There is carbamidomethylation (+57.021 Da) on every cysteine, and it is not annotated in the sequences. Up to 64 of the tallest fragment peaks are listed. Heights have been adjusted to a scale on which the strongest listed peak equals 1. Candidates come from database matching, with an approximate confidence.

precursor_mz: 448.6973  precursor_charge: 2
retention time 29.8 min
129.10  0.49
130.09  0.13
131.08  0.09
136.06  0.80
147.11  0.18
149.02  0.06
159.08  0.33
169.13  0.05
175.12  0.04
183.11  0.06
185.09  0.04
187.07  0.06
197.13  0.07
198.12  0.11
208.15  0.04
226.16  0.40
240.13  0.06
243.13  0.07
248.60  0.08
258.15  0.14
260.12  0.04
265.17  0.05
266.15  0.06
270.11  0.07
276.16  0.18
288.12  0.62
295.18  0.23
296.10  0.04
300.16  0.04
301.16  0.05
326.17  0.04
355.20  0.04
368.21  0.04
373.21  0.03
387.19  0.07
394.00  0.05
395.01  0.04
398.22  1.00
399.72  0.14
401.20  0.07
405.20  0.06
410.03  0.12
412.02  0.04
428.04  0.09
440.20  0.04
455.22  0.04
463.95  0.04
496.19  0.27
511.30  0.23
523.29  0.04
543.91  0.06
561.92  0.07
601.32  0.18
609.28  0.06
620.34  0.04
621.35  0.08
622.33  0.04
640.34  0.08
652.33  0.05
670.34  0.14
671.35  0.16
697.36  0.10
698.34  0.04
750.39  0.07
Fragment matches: 131.08 -> a2; 159.08 -> b2; 175.12 -> y1; 248.60 -> y4++; 260.12 -> a3; 270.11 -> b3-H2O; 288.12 -> b3; 300.16 -> internal GEL; 301.16 -> y3-H3PO4; 373.21 -> a4; 398.22 -> y4-H3PO4; 401.20 -> b4; 496.19 -> y4; 511.30 -> y5-H3PO4; 609.28 -> y5; 640.34 -> y6-H3PO4; 697.36 -> y7-H3PO4
Best match: TGELPGS[Phospho]R
Match probability: 0.99
Mods: phosphorylation on S7
Formula: C33H58N11O16P
Calculated mass: 895.3801 Da
Mass error: -0.0 ppm
Cleavages seen: 4 of 7
Organism: Homo sapiens
Order taken from the database: T1-G2, P5-S7

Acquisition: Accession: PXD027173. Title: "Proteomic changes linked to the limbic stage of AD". Taxon: Homo sapiens. Experimental condition: material: brain tissue, hippocampal formation; clinical group: Alzheimer's disease (Braak stage III-IV); extract: Fe(III)-IMAC phosphopeptide enrichment. Digestion: trypsin. Fragment spectra were generated by HCD and measured on Q Exactive HF.